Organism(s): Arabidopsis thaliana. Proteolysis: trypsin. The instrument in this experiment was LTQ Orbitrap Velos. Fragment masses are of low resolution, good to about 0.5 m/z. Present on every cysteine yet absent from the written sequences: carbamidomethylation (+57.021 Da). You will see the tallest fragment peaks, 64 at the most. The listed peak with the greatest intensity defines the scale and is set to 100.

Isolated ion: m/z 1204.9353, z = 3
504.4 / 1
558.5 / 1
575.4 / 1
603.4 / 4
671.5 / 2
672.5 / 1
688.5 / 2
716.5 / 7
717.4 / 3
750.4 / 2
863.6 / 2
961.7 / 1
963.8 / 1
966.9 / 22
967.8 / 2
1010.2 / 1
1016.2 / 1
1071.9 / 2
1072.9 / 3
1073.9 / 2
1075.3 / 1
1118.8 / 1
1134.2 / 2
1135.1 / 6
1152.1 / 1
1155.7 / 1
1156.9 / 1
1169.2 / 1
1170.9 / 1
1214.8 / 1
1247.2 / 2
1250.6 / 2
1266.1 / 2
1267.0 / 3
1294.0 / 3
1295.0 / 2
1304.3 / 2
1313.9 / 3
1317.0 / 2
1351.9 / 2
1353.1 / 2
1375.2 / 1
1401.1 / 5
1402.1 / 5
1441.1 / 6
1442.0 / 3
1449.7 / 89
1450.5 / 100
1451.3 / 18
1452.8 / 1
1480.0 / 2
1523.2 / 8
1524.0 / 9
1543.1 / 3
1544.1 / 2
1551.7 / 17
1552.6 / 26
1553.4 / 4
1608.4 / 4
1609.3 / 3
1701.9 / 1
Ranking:
#1 VLWIGFPPTATQCNDEQILHNAMILFGEIER | 0.90
Mods: only the fixed ones
Calculated mass: 3611.7905 Da
Observed mass: 3611.784 Da
Order taken from the database: V1-I4, P8-F26, G27-R31
Assigned peaks:
504.4 / 1 none
558.5 / 1 none
575.4 / 1 none
603.4 / 4 y_5
671.5 / 2 none
672.5 / 1 none
688.5 / 2 a_6
716.5 / 7 b_6
717.4 / 3 b_6 13C
750.4 / 2 none
863.6 / 2 none
961.7 / 1 none
963.8 / 1 none
966.9 / 22 y_25 3+
967.8 / 2 none
1010.2 / 1 none
1016.2 / 1 none
1071.9 / 2 none
1072.9 / 3 none
1073.9 / 2 none
1075.3 / 1 none
1118.8 / 1 none
1134.2 / 2 none
1135.1 / 6 none
1152.1 / 1 none
1155.7 / 1 none
1156.9 / 1 none
1169.2 / 1 none
1170.9 / 1 none
1214.8 / 1 none
1247.2 / 2 none
1250.6 / 2 none
1266.1 / 2 none
1267.0 / 3 none
1294.0 / 3 none
1295.0 / 2 none
1304.3 / 2 none
1313.9 / 3 none
1317.0 / 2 none
1351.9 / 2 none
1353.1 / 2 none
1375.2 / 1 none
1401.1 / 5 y_24 2+
1402.1 / 5 none
1441.1 / 6 none
1442.0 / 3 none
1449.7 / 89 y_25 2+
1450.5 / 100 none
1451.3 / 18 none
1452.8 / 1 none
1480.0 / 2 none
1523.2 / 8 y_26 2+
1524.0 / 9 none
1543.1 / 3 none
1544.1 / 2 none
1551.7 / 17 y_27 2+
1552.6 / 26 none
1553.4 / 4 none
1608.4 / 4 none
1609.3 / 3 none
1701.9 / 1 none